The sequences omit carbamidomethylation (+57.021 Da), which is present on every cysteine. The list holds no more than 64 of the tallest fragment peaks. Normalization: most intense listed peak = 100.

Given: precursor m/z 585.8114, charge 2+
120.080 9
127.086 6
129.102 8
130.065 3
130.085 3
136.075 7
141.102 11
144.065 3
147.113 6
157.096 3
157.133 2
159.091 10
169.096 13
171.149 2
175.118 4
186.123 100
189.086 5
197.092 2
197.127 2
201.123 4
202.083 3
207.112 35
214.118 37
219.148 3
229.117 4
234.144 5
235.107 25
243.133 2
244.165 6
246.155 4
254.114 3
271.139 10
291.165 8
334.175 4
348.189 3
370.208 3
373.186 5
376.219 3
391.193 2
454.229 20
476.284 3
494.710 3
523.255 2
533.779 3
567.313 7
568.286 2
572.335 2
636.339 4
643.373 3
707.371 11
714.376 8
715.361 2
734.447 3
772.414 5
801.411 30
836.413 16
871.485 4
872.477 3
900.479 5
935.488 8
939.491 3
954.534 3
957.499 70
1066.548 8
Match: NVGVSFIYGSK
Match probability: 99%
Next best: nothing close
Elemental formula: C54H83N13O16
Error: +0.1 ppm
Share of listed intensity explained: 70%
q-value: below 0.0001
Protein match: Abhydrolase domain-containing protein lid-1 (lid-1, O02218)
Location: 282-292
Protein's organism: Caenorhabditis elegans
Residues whose order the peaks leave open: N1-V2
Marked peaks: y1 147.113, y2 234.144, y3 291.165, y4 454.229, y5 567.313, y6 714.376, y7 801.411, y8 900.479, y9 957.499, b2 214.118, b3 271.139, b4 370.208, y1-H2O 129.102, y1-NH3 130.085, y9-H2O 939.491, b2-NH3 197.092, b3-NH3 254.114, a2 186.123, int VG 157.096, int SF-CO 207.112, int SF 235.107, int VSF 334.175, int SFI 348.189, int GVSF 391.193, F immonium 120.080, Y immonium 136.075

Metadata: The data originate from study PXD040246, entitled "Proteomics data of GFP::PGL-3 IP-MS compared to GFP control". The origin of the sample is Caenorhabditis elegans. Experimental condition: material: embryos; treatment: heat stress (26 °C); extract: GFP-Trap immunoprecipitation. Digestion protease: trypsin. Run on Orbitrap Exploris 480, fragmented with HCD.